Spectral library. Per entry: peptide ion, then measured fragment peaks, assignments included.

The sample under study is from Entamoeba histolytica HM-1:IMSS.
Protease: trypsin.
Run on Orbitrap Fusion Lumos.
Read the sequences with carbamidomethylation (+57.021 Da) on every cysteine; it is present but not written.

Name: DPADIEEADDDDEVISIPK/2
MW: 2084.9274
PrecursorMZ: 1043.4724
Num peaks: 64
175.118 83
185.092 183 a2
195.077 79 b2-H2O
201.123 61 internal IS
212.103 123
213.087 373 b2
218.150 153
226.155 76 y2-H2O
230.114 206
244.166 565 y2
244.213 75
275.081 188
284.124 426 b3
317.218 77
323.135 110
341.145 112
357.249 68 y3
397.208 97 internal PADI
399.151 999 b4
444.282 156 y4
484.240 139 a5
487.214 92
511.192 85
512.235 334 b5
526.253 65 internal PADIE
557.366 96 y5
570.252 140
588.262 151
623.271 66 b6-H2O
624.274 139
641.278 259 b6
672.403 92
770.319 130 b7
785.479 76 y7
823.419 371
841.357 95 b8
922.546 82
934.456 116
952.482 71
1018.351 64
1051.601 71
1064.566 60
1065.565 92
1118.546 220
1119.551 271
1130.558 61 y10
1149.598 64
1166.616 148
1200.442 61
1245.585 139 y11
1249.654 94
1265.680 83
1312.647 74
1313.660 119
1316.622 176 y12
1366.729 184
1426.742 75
1430.508 71 b13
1445.660 179 y13
1497.776 90
1544.673 82
1574.703 229 y14
1598.820 123
1687.793 74 y15
ID confidence: 99%

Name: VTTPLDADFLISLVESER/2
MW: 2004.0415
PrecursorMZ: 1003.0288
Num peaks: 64
171.113 61 internal TP-CO
173.128 72 a2
175.119 163 y1
183.113 321 b2-H2O
183.149 321 internal PL-CO
185.092 83
199.108 82 internal TP
201.123 111 b2
211.144 185 internal PL
238.155 45
244.213 135
268.166 53
284.160 249 b3-H2O
294.181 97 internal TPL-H2O
300.204 41
304.161 40 y2
312.191 49 internal TPL
326.171 457 internal PLD
355.197 51
369.213 32
391.194 157 y3
394.180 57
397.208 171 internal PLDA
409.209 37
427.218 96 internal TPLD
466.231 51
473.283 52
480.245 32
494.224 74
512.235 345 internal PLDAD
520.236 194 y4
562.253 53
595.272 43
613.284 67
619.304 252 y5
627.345 33
631.310 44
641.291 35
659.302 139 internal PLDADF
675.334 34
732.389 165 y6
744.397 63
772.386 155
819.420 999 y7
843.438 61 y15-H2O 2+
852.446 294 y15 2+
855.425 31
885.470 76
893.963 154 y16-H2O 2+
902.972 65 y16 2+
932.504 811 y8
942.480 36
954.494 31
1045.588 601 y9
1055.542 32 b10-H2O
1192.657 593 y10
1307.683 628 y11
1378.720 528 y12
1475.733 31 y13-H2O
1493.747 748 y13
1514.721 53
1606.832 214 y14
1703.883 616 y15
1804.932 65 y16
ID confidence: 99%

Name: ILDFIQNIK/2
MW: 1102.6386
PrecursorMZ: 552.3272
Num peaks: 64
120.081 656 Imm-F
129.066 43
129.102 380 y1-H2O
130.086 122 y1-NH3
136.076 198
147.113 248 y1
169.133 58
175.119 129
177.102 54
183.149 58
185.165 50
199.180 999 a2
200.140 45
201.123 100 internal LD-CO
212.103 70
215.139 42
219.112 50
227.175 290 b2
229.118 117 internal LD
233.166 51
235.107 55 internal DF-CO
240.098 47
242.150 93 internal IQ
243.109 86 internal QN
244.213 338
260.197 52 y2
261.157 63
263.103 107 internal DF
267.116 139
276.132 61
288.203 65
298.643 56
300.203 209
342.202 133 b3
356.194 110 internal IQN
357.212 46 y3-NH3
362.222 64
374.240 211 y3
376.186 175 internal LDF
392.196 43
410.708 92
440.261 46
460.243 76
468.246 42
469.284 51
484.287 77 y4-H2O
485.272 141 y4-NH3
502.299 220 y4
504.246 42 internal DFIQ
574.320 44
596.277 88
601.262 42
615.383 194 y5
618.286 116
721.376 99
731.371 128
747.367 56
762.450 266 y6
765.390 54
860.450 72 y7-NH3
877.476 877 y7
891.496 59
919.476 60
990.561 303 y8
ID confidence: 99%

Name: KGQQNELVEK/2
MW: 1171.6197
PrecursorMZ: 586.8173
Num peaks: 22
128.274 161
128.961 122
129.102 999 y1-H2O
130.086 413 y1-NH3
147.113 575 y1
190.647 117
240.134 255
258.146 430 y2-H2O
266.626 109
276.155 542 y2
288.227 128
297.155 133 b3-NH3
322.122 139
333.086 122
578.304 449 precursor-NH3 2+
685.324 270 b6
798.411 373 b7
859.993 131
897.476 363 b8
943.285 125
1026.513 200 b9
1044.535 396 y9
ID confidence: 99%